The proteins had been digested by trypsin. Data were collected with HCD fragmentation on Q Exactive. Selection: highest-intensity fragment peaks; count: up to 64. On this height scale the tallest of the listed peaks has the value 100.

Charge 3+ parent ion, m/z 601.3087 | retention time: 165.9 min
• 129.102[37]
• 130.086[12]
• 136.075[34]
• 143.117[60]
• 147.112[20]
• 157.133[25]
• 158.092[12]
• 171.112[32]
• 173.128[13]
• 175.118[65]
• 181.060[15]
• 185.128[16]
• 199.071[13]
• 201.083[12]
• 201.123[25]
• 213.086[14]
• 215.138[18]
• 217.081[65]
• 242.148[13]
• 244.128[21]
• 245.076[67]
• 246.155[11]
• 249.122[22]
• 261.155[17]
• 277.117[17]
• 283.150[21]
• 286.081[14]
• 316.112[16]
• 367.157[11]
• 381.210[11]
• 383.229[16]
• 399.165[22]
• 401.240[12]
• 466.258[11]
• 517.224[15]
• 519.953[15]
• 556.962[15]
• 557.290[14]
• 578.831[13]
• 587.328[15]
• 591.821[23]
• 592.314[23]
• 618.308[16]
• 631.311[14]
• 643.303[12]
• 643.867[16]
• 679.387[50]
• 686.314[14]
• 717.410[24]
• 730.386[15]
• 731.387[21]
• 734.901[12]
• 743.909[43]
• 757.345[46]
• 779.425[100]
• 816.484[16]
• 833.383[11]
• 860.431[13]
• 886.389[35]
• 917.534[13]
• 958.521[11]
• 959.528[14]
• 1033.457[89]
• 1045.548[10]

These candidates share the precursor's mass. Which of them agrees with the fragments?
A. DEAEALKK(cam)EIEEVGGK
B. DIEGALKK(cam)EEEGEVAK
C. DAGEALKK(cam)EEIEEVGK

Choice A, DEAEALKK(cam)EIEEVGGK. Looking at matched b and y ions, we get 13 for A, 1 for B and 1 for C.

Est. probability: 0.85
Assignments: 147.112 [y1] | 261.155 [y3] | 618.308 [y6] | 731.387 [y7] | 860.431 [y8] | 1045.548 [y9] | 587.328 [y10^2+] | 643.867 [y11^2+] | 679.387 [y12^2+] | 743.909 [y13^2+] | 779.425 [y14^2+] | 519.953 [y14^3+] | 245.076 [b2] | 316.112 [b3] | 129.102 [y1-H2O] | 130.086 [y1-NH3] | 244.128 [y3-NH3] | 734.901 [y13-H2O^2+] | 217.081 [a2] | 557.290 [internal K(cam)EIE]